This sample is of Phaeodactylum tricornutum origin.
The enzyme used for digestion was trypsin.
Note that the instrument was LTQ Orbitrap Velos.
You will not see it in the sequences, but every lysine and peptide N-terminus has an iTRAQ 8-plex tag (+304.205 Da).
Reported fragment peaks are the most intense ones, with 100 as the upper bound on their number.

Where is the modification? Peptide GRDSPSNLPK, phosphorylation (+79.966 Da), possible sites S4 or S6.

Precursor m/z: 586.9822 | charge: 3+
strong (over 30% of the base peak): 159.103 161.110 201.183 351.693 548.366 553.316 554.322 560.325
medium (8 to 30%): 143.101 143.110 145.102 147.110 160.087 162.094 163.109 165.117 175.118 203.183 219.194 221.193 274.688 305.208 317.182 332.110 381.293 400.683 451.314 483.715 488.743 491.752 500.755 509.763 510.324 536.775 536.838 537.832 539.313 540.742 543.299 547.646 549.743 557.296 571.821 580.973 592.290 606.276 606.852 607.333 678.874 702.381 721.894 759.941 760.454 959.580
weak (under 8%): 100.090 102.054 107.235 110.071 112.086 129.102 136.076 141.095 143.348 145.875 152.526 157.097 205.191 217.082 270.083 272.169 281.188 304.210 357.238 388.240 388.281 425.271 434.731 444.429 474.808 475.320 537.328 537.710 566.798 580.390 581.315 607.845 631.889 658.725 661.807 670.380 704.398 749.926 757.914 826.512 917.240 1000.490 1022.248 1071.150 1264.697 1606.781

What is seen for b4²⁺ at 400.683 and y6 at 959.580 fits S4 and does not fit S6. The modification is on S4: GRDS(ph)PSNLPK.

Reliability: 98%
Matched peaks:
112.09	immonium R-NH3
274.69	y2²⁺
305.21	whole tag
317.18	b3²⁺
351.69	b4-H3PO4²⁺
400.68	b4²⁺
451.31	y1
483.72	b6-H2O²⁺
500.76	b7-H3PO4²⁺
540.74	b7-H2O²⁺
548.37	y2
549.74	b7²⁺
554.32	precursor-H3PO4³⁺
557.30	b8-H3PO4²⁺
580.97	precursor-H2O³⁺
702.38	b4-H3PO4
959.58	y6